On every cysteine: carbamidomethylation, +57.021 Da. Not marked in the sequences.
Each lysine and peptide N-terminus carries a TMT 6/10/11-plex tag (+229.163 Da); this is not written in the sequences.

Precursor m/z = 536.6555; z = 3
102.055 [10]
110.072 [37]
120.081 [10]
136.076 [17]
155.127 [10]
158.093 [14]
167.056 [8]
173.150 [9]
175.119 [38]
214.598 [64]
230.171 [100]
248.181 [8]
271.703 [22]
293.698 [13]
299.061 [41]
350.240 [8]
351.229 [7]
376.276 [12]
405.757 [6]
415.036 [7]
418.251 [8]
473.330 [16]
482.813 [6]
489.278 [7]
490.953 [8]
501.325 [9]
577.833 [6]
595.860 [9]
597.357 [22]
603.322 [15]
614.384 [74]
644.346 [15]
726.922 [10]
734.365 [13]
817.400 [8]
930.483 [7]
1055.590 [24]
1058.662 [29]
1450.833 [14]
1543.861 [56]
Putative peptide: STPELAFTKR [probable]
PTMs: only the fixed ones | Elemental formula: C67[13C]8H124N16[15N]2O20 | Mass error: -0.1 ppm | Bond coverage: 3 of 9 | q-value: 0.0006 | Species: Homo sapiens | Neutral mass: 1606.945 Da
Labelled peaks: imm(E) at 102.055; imm(F) at 120.081; y1-NH3 at 158.093; y1 at 175.119; intact tag at 230.171; b2 at 418.251; y6++ at 482.813; y8++ at 595.860; b4 at 644.346

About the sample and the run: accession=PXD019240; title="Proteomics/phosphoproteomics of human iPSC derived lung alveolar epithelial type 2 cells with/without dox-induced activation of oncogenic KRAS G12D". The sample was sourced from Homo sapiens. Protease used: trypsin. Analysis was carried out on Q Exactive HF-X. Peaks come from MaxQuant's processed lists, in which most multiply charged fragments are given as 1+.